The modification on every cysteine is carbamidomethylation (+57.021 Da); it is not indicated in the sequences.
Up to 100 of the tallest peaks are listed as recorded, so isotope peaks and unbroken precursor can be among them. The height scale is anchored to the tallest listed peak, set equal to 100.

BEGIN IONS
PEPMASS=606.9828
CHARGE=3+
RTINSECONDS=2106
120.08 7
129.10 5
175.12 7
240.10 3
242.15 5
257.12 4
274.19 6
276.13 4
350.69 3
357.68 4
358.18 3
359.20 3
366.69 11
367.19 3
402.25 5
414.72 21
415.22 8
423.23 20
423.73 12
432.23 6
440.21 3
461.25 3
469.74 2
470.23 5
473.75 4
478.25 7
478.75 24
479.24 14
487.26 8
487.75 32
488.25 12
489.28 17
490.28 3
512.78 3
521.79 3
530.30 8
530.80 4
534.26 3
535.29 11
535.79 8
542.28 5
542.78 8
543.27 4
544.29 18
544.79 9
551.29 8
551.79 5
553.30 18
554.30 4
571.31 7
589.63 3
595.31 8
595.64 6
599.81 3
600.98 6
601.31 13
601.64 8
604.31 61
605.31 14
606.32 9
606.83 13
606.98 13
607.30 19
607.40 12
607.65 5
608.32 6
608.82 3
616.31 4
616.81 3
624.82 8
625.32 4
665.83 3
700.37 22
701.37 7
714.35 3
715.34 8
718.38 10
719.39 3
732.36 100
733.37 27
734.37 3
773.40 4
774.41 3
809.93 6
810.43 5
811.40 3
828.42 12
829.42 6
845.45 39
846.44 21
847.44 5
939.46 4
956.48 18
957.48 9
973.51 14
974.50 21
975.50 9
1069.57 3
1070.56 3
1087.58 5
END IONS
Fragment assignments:
* 175.12 = y1
* 274.19 = y2
* 402.25 = y3
* 489.28 = y4
* 604.31 = y5
* 732.36 = y6
* 366.69 = y6²⁺
* 845.45 = y7
* 423.23 = y7²⁺
* 973.51 = y8
* 487.26 = y8²⁺
* 551.29 = y9²⁺
* 624.82 = y10²⁺
* 809.93 = y13²⁺
* 571.31 = b5
* 718.38 = b6
* 974.50 = b8
* 487.75 = b8²⁺
* 1087.58 = b9
* 544.29 = b9²⁺
* 665.83 = b11²⁺
* 714.35 = y6-H2O
* 715.34 = y6-NH3
* 357.68 = y6-H2O²⁺
* 478.25 = y8-H2O²⁺
* 542.28 = y9-H2O²⁺
* 542.78 = y9-NH3²⁺
* 616.31 = y10-NH3²⁺
* 440.21 = b4-H2O
* 553.30 = b5-H2O
* 700.37 = b6-H2O
* 350.69 = b6-H2O²⁺
* 828.42 = b7-H2O
* 414.72 = b7-H2O²⁺
* 956.48 = b8-H2O
* 478.75 = b8-H2O²⁺
* 1069.57 = b9-H2O
* 535.29 = b9-H2O²⁺
* 599.81 = b10-NH3²⁺
* 600.98 = prec-H2O³⁺
* 601.31 = prec-NH3³⁺
* 606.98 = prec³⁺
* 242.15 = int(QL)
* 257.12 = int(QQ)
* 276.13 = int(FQ)
* 120.08 = imm F
* 367.19 = y6²⁺ M+1
* 415.22 = b7-H2O²⁺ M+1
* 423.73 = y7²⁺ M+1
* 479.24 = b8-H2O²⁺ M+1
* 488.25 = b8²⁺ M+1
* 490.28 = y4 M+1
* 535.79 = b9-H2O²⁺ M+1
* 544.79 = b9²⁺ M+1
* 551.79 = y9²⁺ M+1
* 554.30 = b5-H2O M+1
* 601.64 = prec-NH3³⁺ M+1
* 605.31 = y5 M+1
* 616.81 = y10-NH3²⁺ M+1
* 625.32 = y10²⁺ M+1
* 701.37 = b6-H2O M+1
* 719.39 = b6 M+1
* 733.37 = y6 M+1
* 734.37 = y6 M+2
* 810.43 = y13²⁺ M+1
* 829.42 = b7-H2O M+1
* 957.48 = b8-H2O M+1
* 975.50 = b8 M+1
* 1070.56 = b9-H2O M+1
Candidates, best first:
- EAKELFQQLQDSQVR, probability 99%
Chemical formula: C78H127N23O27; Precursor error: -0.3 ppm; Share of listed intensity explained: 82%; Cleavages seen: 11 of 14; Precursor neutral mass: 1817.927 Da; Order taken from the database: E1-A2, K3-L5

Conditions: Sample conditions: run type: standard. The peptide ions were fragmented by HCD. Origin: chemical peptide synthesis.